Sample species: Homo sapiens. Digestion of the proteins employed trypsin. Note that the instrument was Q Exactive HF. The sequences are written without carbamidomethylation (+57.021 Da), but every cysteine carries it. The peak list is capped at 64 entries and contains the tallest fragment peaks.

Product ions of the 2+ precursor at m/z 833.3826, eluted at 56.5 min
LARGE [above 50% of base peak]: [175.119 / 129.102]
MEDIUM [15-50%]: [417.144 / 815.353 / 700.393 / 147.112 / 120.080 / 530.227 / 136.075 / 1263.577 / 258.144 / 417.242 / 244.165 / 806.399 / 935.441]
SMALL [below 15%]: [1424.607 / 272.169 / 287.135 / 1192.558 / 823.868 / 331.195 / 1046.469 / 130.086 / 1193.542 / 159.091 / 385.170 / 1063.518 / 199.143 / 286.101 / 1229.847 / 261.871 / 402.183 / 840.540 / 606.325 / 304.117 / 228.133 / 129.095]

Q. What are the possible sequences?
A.
#1 ESSVAEQEAEFQSPK | high, 99%

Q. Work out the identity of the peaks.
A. [(147.112, "y1+"), (244.165, "y2+"), (331.195, "y3+"), (606.325, "y5+"), (806.399, "y7+"), (935.441, "y8+"), (1063.518, "y9+"), (1192.558, "y10+"), (1263.577, "y11+"), (304.117, "b3+"), (129.102, "y1-H2O+"), (130.086, "y1-NH3+"), (1046.469, "y9-NH3+"), (286.101, "b3-H2O+"), (385.170, "b4-H2O+"), (258.144, "SVA internal"), (120.080, "imm F")]

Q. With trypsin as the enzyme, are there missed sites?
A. Zero missed sites.

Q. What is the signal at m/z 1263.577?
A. The m/z 1263.577 peak is y11+, meaning the last 11 residues (AEQEAEFQSPK), charge 1+.

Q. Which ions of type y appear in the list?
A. y1, y2, y3, y5, y7, y8, y9, y10 and y11.

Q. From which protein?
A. Inter-alpha-trypsin inhibitor heavy chain H4 (ITIH4, Q14624), residues 523 to 537.